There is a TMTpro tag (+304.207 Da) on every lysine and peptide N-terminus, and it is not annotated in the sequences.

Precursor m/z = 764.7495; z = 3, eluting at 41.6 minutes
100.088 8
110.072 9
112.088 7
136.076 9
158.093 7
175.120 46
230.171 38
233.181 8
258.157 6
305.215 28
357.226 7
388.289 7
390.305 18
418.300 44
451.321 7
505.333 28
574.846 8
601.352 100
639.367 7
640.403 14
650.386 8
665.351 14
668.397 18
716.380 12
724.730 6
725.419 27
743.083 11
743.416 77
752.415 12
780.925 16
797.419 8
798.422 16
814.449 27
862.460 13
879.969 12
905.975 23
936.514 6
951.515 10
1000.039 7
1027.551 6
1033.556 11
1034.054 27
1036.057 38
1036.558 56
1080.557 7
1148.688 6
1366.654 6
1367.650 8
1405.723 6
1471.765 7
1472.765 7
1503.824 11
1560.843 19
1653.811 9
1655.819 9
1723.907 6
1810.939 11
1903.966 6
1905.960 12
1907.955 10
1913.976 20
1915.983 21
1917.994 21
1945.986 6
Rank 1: LSYGPEEKDMIVM[Oxidation]R
Match confidence: 95%
Alternative assignments: LSYGPEEKDM[Oxidation]IVMR (5%)
The doubt is over which residue is modified.
Modifications: oxidation on M13; Chemical formula: C88[13C]14H168N20[15N]4O30S2; Precursor error: +5.1 ppm; Intensity explained: 54%; Backbone bonds with an ion: 10 of 13; Species: Mus musculus
Ions assigned (first sequence):
  175.120 y1+
  665.351 y5+
  418.300 b1+
  505.333 b2+
  668.397 b3+
  725.419 b4+
  951.515 b6+
  1080.557 b7+
  814.449 b9++
  879.969 b10++
  936.514 b11++
  158.093 y1-NH3+
  258.157 y2-CH4SO+
  357.226 y3-CH4SO+
  601.352 y5-CH4SO+
  716.380 y6-CH4SO+
  1148.688 y7-CH4SO+
  1503.824 y10-CH4SO+
  1560.843 y11-CH4SO+
  1723.907 y12-CH4SO+
  1810.939 y13-CH4SO+
  650.386 b3-H2O+
  390.305 a1+
  640.403 a3+
  743.416 precursor-CH4SO+++
  112.088 imm. R-NH3
  136.076 imm. Y
  305.215 tag ion

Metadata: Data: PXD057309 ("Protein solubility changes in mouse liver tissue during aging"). Organism of origin: Mus musculus. Liver fractions run on short gels, in-gel trypsin digestion, TMT 18-plex labelling, pooled, basic pH reverse-phase offline fractionation, nano C18 acidic LC-MS/MS (90 min) in data-dependent HCD mode. Peptides were generated by digestion with trypsin. The instrument in this experiment was Orbitrap Exploris 480; ions were fragmented by HCD.